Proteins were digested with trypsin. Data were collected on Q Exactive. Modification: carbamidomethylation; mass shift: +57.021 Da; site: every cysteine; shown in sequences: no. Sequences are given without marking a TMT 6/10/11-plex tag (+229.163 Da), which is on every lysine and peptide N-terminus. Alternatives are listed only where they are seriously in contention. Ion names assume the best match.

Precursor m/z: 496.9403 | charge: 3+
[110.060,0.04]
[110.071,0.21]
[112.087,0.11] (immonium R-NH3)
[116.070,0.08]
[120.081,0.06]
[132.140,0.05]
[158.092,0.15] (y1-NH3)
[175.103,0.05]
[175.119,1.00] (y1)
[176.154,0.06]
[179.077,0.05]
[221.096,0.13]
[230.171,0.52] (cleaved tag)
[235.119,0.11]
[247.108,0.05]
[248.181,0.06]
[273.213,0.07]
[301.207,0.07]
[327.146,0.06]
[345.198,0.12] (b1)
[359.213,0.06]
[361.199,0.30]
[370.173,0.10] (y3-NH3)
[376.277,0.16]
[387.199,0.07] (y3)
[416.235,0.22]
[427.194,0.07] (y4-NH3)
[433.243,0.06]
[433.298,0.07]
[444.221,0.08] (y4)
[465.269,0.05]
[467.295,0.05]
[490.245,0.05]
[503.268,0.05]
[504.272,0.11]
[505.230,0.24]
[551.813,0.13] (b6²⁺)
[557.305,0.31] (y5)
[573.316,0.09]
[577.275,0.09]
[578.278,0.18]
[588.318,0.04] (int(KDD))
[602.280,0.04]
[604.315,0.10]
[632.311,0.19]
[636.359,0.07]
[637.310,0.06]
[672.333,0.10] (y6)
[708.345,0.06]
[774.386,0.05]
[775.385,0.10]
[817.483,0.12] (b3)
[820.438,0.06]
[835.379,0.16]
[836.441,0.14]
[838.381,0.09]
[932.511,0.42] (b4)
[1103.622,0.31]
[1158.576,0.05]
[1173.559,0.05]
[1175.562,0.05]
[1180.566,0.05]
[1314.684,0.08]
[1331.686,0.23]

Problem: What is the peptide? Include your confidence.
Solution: DKDDLGPDR
Probability correct: 99%

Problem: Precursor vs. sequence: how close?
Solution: Error +0.3 ppm vs. calculated m/z 496.9401.

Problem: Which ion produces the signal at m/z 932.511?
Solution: m/z 932.511, ion b4, the first 4 residues (DKDD), charge 1+.

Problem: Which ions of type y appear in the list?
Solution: y1, y3, y4, y5 and y6.